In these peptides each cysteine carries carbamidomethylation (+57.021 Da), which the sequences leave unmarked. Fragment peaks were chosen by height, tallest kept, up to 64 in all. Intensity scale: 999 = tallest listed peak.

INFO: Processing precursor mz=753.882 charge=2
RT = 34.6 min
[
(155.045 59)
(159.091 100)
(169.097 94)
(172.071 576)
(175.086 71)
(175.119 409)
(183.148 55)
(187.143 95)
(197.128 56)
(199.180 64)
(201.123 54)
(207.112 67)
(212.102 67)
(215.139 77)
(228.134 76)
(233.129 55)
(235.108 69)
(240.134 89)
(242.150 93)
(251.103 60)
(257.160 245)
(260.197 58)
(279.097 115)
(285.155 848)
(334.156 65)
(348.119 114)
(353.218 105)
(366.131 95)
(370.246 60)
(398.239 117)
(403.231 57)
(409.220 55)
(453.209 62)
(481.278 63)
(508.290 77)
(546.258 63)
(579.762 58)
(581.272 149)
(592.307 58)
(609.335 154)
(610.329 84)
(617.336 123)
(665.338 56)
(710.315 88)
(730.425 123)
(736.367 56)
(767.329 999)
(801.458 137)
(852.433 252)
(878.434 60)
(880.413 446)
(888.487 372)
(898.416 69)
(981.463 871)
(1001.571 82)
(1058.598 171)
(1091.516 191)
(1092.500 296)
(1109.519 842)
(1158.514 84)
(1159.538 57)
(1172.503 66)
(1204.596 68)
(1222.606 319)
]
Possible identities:
* GNLLQTIGEQYDR	99%
Molecular formula: C64H103N19O23
Monoisotopic mass: 1505.7474 Da
Bonds covered: 10 of 12
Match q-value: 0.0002
Protein match: V-type proton ATPase subunit a (LOC104234171, A0A1U7XGE0)
Position in protein: 303-315
Observed mass: 1505.749 Da
Fragment matches: 175.12 -> y1, 453.21 -> y3, 581.27 -> y4, 710.32 -> y5, 767.33 -> y6, 880.41 -> y7, 981.46 -> y8, 1109.52 -> y9, 1222.61 -> y10, 172.07 -> b2, 285.16 -> b3, 398.24 -> b4, 1091.52 -> y9-H2O, 1092.50 -> y9-NH3, 546.26 -> y9-H2O²⁺, 1204.60 -> y10-H2O, 155.05 -> b2-NH3, 508.29 -> b5-H2O, 609.34 -> b6-H2O, 257.16 -> a3, 370.25 -> a4, 187.14 -> TI-CO internal, 197.13 -> TI-H2O internal, 215.14 -> TI internal, 228.13 -> NL internal, 242.15 -> LQ internal, 251.10 -> YD-CO internal, 279.10 -> YD internal
Further peaks fit a co-eluting peptide: VSDFGLSALSQQVR, charge 2, m/z 753.90; its peaks: 617.34 -> y5, 730.43 -> y6, 801.46 -> y7, 888.49 -> y8, 1001.57 -> y9, 1058.60 -> y10

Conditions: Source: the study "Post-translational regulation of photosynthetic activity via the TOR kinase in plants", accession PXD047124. Sample organism: Nicotiana benthamiana. Experimental condition: material: leaf; treatment: biotin labelling; time: 30 min; extract: streptavidin enrichment of biotinylated proteins. Enzyme: trypsin. Note that the data were acquired on Q Exactive with HCD fragmentation.